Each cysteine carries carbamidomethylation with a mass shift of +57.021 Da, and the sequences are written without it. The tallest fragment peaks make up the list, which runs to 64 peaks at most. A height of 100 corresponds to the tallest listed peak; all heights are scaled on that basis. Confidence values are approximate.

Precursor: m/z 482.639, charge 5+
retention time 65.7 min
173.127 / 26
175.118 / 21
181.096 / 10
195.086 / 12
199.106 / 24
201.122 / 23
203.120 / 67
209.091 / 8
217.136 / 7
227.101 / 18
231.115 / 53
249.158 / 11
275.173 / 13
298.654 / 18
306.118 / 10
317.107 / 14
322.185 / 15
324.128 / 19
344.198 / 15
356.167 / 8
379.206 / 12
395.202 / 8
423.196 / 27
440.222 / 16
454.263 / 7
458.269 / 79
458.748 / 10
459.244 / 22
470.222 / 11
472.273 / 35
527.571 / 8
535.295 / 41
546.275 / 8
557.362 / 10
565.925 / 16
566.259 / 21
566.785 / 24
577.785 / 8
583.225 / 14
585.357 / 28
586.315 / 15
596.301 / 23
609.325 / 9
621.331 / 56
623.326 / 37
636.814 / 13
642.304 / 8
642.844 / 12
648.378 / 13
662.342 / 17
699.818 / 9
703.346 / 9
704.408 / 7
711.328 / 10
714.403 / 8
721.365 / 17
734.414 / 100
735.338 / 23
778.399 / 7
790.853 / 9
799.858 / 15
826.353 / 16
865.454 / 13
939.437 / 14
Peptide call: KTELIEPEADESKLDDHHFR
Posterior probability: 99%
Alternative assignments: nothing close
Modifications: none; Explained intensity: 28%; Cleavages seen: 15 of 19; Protein match: SERPINE1 mRNA binding protein 1a (SERBP1, A0A671W122); Species: Sparus aurata
What each peak is:
173.127 / 26 (none)
175.118 / 21 (y1)
181.096 / 10 (none)
195.086 / 12 (none)
199.106 / 24 (none)
201.122 / 23 (none)
203.120 / 67 (none)
209.091 / 8 (none)
217.136 / 7 (none)
227.101 / 18 (none)
231.115 / 53 (none)
249.158 / 11 (none)
275.173 / 13 (none)
298.654 / 18 (y4^2)
306.118 / 10 (none)
317.107 / 14 (none)
322.185 / 15 (y2)
324.128 / 19 (none)
344.198 / 15 (none)
356.167 / 8 (y5^2)
379.206 / 12 (none)
395.202 / 8 (none)
423.196 / 27 (none)
440.222 / 16 (none)
454.263 / 7 (b4-H2O)
458.269 / 79 (none)
458.748 / 10 (none)
459.244 / 22 (y3)
470.222 / 11 (y7^2)
472.273 / 35 (b4)
527.571 / 8 (none)
535.295 / 41 (none)
546.275 / 8 (none)
557.362 / 10 (a5)
565.925 / 16 (y14^3)
566.259 / 21 (y14^3 M+1)
566.785 / 24 (none)
577.785 / 8 (y9^2)
583.225 / 14 (none)
585.357 / 28 (b5)
586.315 / 15 (none)
596.301 / 23 (y4)
609.325 / 9 (none)
621.331 / 56 (none)
623.326 / 37 (none)
636.814 / 13 (none)
642.304 / 8 (y10^2)
642.844 / 12 (none)
648.378 / 13 (none)
662.342 / 17 (none)
699.818 / 9 (y11^2)
703.346 / 9 (none)
704.408 / 7 (none)
711.328 / 10 (y5)
714.403 / 8 (b6)
721.365 / 17 (none)
734.414 / 100 (none)
735.338 / 23 (y12^2)
778.399 / 7 (none)
790.853 / 9 (y13-H2O^2)
799.858 / 15 (y13^2)
826.353 / 16 (y6)
865.454 / 13 (none)
939.437 / 14 (y7)

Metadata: Derived from Sparus aurata. Conditions of this sample: material: skin mucus; treatment: hypoxia. The peptides result from digestion with trypsin. Spectra from Q Exactive.